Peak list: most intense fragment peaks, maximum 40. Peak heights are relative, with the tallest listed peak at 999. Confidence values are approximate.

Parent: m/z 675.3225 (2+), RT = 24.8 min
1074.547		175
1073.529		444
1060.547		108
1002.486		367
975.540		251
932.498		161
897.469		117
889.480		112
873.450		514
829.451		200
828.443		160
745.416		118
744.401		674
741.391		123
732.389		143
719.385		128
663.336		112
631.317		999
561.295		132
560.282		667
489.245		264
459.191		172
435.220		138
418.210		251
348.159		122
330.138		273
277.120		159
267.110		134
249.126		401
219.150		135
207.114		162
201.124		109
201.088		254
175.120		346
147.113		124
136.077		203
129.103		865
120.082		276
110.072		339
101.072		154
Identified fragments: immonium F = 120.082, y1 = 175.120, internal AE = 201.088, a2 = 249.126, b2 = 277.120, b3 = 348.159, y4 = 418.210, b4-H2O = 459.191, y5 = 489.245, y6 = 560.282, y7 = 631.317, y8 = 744.401, y9 = 873.450, y10 = 1002.486, y11 = 1073.529
Proposed peptide: EFAEELAAAGADR
Assignment confidence: 99%
Modifications: none | Molecular formula: C57H88N16O22 | Theoretical neutral mass: 1348.6259 Da | Precursor mass error: +3.4 ppm | Cleavages seen: 9 of 12 | Protein match: Deoxyribose-phosphate aldolase (deoC, A0A8S0Y0U5) | Protein's organism: Acididesulfobacillus acetoxydans | Measured neutral mass: 1348.630 Da | Stretches of unproven order: E1-F2, G10-D12

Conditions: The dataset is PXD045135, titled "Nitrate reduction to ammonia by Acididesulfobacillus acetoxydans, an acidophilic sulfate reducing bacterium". The sample material stems from Acididesulfobacillus acetoxydans. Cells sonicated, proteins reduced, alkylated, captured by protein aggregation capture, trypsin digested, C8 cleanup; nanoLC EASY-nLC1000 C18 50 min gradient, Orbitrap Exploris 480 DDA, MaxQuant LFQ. Enzyme: trypsin. How were the spectra acquired? On Orbitrap Exploris 480, using HCD.